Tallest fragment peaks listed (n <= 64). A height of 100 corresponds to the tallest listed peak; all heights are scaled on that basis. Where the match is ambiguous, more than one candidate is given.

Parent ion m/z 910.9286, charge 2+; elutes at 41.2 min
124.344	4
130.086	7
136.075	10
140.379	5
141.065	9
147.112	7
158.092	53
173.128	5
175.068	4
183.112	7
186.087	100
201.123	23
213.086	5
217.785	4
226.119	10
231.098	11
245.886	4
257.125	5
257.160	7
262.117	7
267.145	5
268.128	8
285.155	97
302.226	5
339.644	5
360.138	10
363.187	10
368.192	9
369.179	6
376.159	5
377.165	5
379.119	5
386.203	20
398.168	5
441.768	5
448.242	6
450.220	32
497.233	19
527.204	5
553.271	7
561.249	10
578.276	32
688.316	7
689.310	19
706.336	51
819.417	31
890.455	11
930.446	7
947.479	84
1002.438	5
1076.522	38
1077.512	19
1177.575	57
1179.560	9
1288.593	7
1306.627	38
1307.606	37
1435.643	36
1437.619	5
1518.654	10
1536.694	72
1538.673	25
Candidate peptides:
1. NAVTEETEGAIQQSSEK	almost certain
Elemental formula: C73H121N21O33
Precursor error: -0.5 ppm
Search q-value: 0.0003
Protein's organism: Bacillus amyloliquefaciens
Order not fixed by the main ion series: N1-A2, S15-E16
Annotation:
124.344	4 unknown
130.086	7 y1-NH3+
136.075	10 unknown
140.379	5 unknown
141.065	9 unknown
147.112	7 y1+
158.092	53 a2+
173.128	5 internal-VT-CO
175.068	4 unknown
183.112	7 internal-VT-H2O
186.087	100 b2+
201.123	23 internal-VT
213.086	5 internal-TE-H2O
217.785	4 unknown
226.119	10 unknown
231.098	11 internal-TE
245.886	4 unknown
257.125	5 internal-QQ
257.160	7 a3+
262.117	7 unknown
267.145	5 b3-H2O+
268.128	8 b3-NH3+
285.155	97 b3+
302.226	5 unknown
339.644	5 unknown
360.138	10 internal-TEE
363.187	10 y3+
368.192	9 b4-H2O+
369.179	6 b4-NH3+
376.159	5 unknown
377.165	5 unknown
379.119	5 unknown
386.203	20 b4+
398.168	5 unknown
441.768	5 unknown
448.242	6 unknown
450.220	32 y4+
497.233	19 b5-H2O+
527.204	5 unknown
553.271	7 unknown
561.249	10 y5-NH3+
578.276	32 y5+
688.316	7 unknown
689.310	19 y6-NH3+
706.336	51 y6+
819.417	31 y7+
890.455	11 y8+
930.446	7 y9-NH3+
947.479	84 y9+
1002.438	5 b10+
1076.522	38 y10+
1077.512	19 unknown
1177.575	57 y11+
1179.560	9 unknown
1288.593	7 y12-H2O+
1306.627	38 unknown
1307.606	37 unknown
1435.643	36 y13+
1437.619	5 unknown
1518.654	10 unknown
1536.694	72 y14+
1538.673	25 unknown

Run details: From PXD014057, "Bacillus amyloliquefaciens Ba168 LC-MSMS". Source species: Bacillus amyloliquefaciens. Sample details: strain: Ba168 (CGMCC 6462); material: culture supernatant proteins; medium: inorganic nitrogen medium (glucose, ammonium sulfate); time: 72 h; extract: ammonium sulfate precipitate, tryptic digest. Enzymatic digestion was performed using trypsin. Mass spectrometer: Q Exactive.